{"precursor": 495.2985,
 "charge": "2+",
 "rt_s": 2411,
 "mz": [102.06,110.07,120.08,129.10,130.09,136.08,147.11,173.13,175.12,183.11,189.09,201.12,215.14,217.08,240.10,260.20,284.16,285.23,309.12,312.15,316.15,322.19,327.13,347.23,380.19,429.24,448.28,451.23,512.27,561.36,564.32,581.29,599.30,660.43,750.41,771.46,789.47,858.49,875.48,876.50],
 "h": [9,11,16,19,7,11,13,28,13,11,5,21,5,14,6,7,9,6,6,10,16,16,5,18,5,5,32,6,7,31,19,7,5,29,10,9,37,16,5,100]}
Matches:
1. ISEVLTSLK | 0.99
Chemical formula: C44H80N10O15 | Error: +2.0 ppm | Bond coverage: 8 of 8 | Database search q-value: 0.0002 | Protein: Myosin light chain kinase 3 (Mylk3, Q3UIZ8) | Protein's organism: Mus musculus | Residues whose order the peaks leave open: none
Matched peaks:
  876.50 y8
  789.47 y7
  448.28 y4
  561.36 y5
  660.43 y6
  173.13 a2
  201.12 b2
  129.10 y1-H2O
  347.23 y3
  316.15 internal SEV
  858.49 y8-H2O
  217.08 internal SE
  147.11 y1
  183.11 b2-H2O
  312.15 b3-H2O
  102.06 imm. E
  771.46 y7-H2O
  260.20 y2
  130.09 y1-NH3
  429.24 b4
  189.09 internal TS
  215.14 internal LT

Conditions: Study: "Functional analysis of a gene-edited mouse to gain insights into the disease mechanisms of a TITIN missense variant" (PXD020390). The sample under study is from Mus musculus. Experimental condition: material: heart. The proteins underwent trypsin digestion. The spectra were recorded on Q Exactive.